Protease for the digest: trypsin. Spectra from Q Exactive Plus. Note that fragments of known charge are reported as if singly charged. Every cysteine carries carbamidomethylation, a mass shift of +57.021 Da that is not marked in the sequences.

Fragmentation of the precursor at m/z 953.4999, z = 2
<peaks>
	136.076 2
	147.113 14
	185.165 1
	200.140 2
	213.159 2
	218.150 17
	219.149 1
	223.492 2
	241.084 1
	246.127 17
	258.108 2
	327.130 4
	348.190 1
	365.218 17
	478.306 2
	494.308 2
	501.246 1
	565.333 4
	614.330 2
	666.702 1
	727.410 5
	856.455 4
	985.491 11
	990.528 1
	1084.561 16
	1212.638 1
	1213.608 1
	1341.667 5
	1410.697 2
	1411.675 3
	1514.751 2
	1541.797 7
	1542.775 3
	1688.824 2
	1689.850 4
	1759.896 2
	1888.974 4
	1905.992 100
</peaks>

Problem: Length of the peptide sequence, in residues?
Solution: Its length is 16 residues.

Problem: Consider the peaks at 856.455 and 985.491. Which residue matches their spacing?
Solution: The gap comes to 129.036. The residue that fits is glutamate (E), residue mass 129.043.

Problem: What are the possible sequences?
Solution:
1) RTNELLEEVQESLFAK 99%

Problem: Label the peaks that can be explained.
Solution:
147.113: y1
200.140: y2-H2O
218.150: y2
258.108: internal QE
348.190: y3-NH3
365.218: y3
478.306: y4
501.246: b4
565.333: y5
614.330: b5
727.410: b6
856.455: b7
985.491: b8
1084.561: b9
1212.638: b10
1341.667: b11
1410.697: b12-H2O
1411.675: b12-NH3
1541.797: b13
1688.824: b14
1759.896: b15
1905.992: precursor

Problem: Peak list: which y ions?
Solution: y1, y2, y3, y4 and y5.

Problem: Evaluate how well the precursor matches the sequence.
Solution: The calculated value is m/z 953.4995, and the resulting error is +0.5 ppm.

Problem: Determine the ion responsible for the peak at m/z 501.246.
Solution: m/z 501.246 is identified as b4, representing the first 4 residues (RTNE), charge 1+.